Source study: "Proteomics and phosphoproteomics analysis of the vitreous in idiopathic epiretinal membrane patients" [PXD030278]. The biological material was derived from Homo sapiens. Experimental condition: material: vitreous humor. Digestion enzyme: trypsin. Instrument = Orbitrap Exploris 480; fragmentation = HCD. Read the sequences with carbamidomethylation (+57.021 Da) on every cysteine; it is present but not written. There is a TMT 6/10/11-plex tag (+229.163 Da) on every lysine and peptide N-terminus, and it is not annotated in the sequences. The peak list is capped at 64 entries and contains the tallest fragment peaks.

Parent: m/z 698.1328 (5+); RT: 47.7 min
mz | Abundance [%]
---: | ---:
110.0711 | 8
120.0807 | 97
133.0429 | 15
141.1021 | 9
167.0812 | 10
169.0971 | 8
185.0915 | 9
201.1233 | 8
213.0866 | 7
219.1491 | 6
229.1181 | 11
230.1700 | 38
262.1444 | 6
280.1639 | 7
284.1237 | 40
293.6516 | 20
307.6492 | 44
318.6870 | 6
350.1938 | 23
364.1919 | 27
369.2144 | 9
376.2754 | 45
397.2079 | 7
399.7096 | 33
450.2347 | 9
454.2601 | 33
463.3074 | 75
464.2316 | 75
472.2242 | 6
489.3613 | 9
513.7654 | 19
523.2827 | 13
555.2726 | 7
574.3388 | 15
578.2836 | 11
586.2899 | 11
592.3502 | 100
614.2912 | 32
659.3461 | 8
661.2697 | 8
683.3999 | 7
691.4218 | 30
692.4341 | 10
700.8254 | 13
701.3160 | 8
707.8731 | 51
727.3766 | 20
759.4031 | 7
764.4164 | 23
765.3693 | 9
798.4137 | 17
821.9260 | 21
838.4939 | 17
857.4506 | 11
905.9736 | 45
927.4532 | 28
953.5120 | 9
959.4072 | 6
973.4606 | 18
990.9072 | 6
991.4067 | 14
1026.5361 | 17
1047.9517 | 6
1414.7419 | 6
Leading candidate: SHCIAEVENDEM(ox)PADLPSLAADFVESK and a potassium ion in place of a proton (+37.956 Da), position not fixed by the fragments [likely]; or SHCIAEVENDEMP(ox)ADLPSLAADFVESK and a potassium ion in place of a proton (+37.956 Da), position not fixed by the fragments [unlikely]
Positional isomers that this scan does not fully resolve.
Protein match: Albumin (ALB, P02768); Species: Homo sapiens
Peak identities for the first candidate: 110.0711 [Imm-H] | 120.0807 [Imm-F] | 133.0429 [Imm-C(cam)] | 141.1021 [int. PA-CO] | 167.0812 [int. PS-H2O] | 169.0971 [int. PA] | 185.0915 [int. PS] | 201.1233 [int. SL] | 229.1181 [int. EV] | 230.1700 [whole tag] | 284.1237 [int. PAD] | 307.6492 [b3²⁺] | 364.1919 [b4²⁺] | 369.2144 [int. PSLA] | 376.2754 [y1] | 397.2079 [int. PADL] | 399.7096 [b5²⁺] | 454.2601 [b2] | 463.3074 [y2] | 464.2316 [b6²⁺] | 513.7654 [b7²⁺] | 574.3388 [y3-H2O] | 578.2836 [b8²⁺] | 592.3502 [y3] | 614.2912 [b3] | 691.4218 [y4] | 727.3766 [b4] | 798.4137 [b5] | 838.4939 [y5] | 927.4532 [b6] | 953.5120 [y6]